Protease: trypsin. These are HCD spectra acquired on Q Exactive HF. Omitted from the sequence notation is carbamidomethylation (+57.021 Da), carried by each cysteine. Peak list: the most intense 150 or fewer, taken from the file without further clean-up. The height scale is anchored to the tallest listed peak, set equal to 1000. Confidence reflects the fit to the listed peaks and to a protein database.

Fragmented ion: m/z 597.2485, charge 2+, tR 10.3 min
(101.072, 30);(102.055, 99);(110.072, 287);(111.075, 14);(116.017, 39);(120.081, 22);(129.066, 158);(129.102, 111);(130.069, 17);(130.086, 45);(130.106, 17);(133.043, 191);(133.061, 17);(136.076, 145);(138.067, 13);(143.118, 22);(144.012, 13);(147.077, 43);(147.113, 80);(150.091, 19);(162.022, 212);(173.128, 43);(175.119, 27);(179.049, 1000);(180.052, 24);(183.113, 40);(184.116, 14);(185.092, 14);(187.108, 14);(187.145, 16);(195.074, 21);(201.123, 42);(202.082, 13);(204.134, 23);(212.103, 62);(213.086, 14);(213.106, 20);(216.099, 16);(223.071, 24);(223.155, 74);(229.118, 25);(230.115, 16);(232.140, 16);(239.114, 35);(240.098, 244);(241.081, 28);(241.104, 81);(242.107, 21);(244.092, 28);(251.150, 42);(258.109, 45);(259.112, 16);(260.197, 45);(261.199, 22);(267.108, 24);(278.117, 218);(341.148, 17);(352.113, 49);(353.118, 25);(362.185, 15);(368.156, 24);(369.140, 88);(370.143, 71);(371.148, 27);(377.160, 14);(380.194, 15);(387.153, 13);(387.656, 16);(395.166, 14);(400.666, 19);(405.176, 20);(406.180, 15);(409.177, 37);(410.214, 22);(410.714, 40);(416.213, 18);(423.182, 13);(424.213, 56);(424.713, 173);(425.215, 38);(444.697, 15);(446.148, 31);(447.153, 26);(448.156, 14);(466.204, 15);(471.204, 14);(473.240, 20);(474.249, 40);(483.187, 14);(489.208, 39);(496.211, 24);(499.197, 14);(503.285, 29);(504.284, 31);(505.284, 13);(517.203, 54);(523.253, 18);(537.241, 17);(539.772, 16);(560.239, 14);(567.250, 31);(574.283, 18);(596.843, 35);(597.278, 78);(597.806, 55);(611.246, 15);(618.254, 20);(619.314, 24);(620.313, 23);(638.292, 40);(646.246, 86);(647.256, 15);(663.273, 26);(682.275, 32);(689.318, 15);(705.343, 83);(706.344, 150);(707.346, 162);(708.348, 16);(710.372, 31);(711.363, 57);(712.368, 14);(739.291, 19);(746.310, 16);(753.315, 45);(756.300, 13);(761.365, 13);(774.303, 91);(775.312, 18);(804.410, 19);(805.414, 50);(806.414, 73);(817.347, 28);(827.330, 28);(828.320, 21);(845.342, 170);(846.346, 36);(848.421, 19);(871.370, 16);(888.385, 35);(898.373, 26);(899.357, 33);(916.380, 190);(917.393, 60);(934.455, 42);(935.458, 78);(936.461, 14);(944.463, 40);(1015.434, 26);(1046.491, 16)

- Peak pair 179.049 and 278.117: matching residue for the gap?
  The difference is 99.068, which corresponds to valine (V), residue mass 99.068.

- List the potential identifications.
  {"YDTHEQAAVC": "99%"}

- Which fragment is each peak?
  101.072 immonium Q | 102.055 immonium E | 110.072 immonium H | 111.075 immonium H isotope | 133.043 immonium C(cam) | 136.076 immonium Y | 179.049 y1 | 180.052 y1 isotope | 278.117 y2 | 368.156 int. THE | 377.160 int. HEQ-18 | 387.656 b6^2+ | 395.166 int. HEQ | 466.204 int. HEQA | 489.208 a4 | 496.211 int. THEQ | 499.197 b4-18 | 517.203 b4 | 618.254 a5 | 646.246 b5 | 746.310 a6 | 756.300 b6-18 | 774.303 b6 | 775.312 b6 isotope | 817.347 a7 | 827.330 b7-18 | 828.320 b7-17 | 845.342 b7 | 846.346 b7 isotope | 888.385 a8 | 898.373 b8-18 | 899.357 b8-17 | 916.380 b8

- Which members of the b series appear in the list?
  b4, b5, b6, b7 and b8.

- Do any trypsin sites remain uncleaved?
  No missed sites.

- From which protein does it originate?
  Nuclear and cytoplasmic polyadenylated RNA-binding protein PUB1 (PUB1, P32588), residues 383 to 392.